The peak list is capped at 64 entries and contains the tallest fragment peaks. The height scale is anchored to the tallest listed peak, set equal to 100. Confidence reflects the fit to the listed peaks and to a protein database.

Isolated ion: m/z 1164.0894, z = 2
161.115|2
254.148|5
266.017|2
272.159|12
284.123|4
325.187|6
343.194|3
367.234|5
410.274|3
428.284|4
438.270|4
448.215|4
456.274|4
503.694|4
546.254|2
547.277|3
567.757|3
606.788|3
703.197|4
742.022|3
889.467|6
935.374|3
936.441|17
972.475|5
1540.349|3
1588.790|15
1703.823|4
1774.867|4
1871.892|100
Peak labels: 448.215 y4, 547.277 y5 +V, 889.467 y8 +TLQ, 1588.790 y15, 1703.823 y16 +D, 1774.867 y17 +A, 1871.892 y18 +P, 936.441 y18^2, 272.159 b3 +GLT, 456.274 b5 +LA, 254.148 b3-H2O, 367.234 b4-H2O, 438.270 b5-H2O, 428.284 a5, 284.123 PAD internal, 325.187 TLQ-H2O internal, 343.194 TLQ internal
Matches:
* GLTLAPADGPTTDEVTLQVSGER, 90%
Elemental formula: C98H163N27O38; Monoisotopic mass: 2326.1652 Da; Matched intensity: 84%; Protein's organism: Homo sapiens; Neutral mass: 2326.164 Da

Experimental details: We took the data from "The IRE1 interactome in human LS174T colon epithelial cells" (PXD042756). Sample from Homo sapiens. The sample: strain: LS174T; material: colon epithelial cell line. Digestion of the proteins employed trypsin. The mass spectrometer used for acquisition was Q Exactive. Peaks come from MaxQuant's processed lists, in which most multiply charged fragments are given as 1+.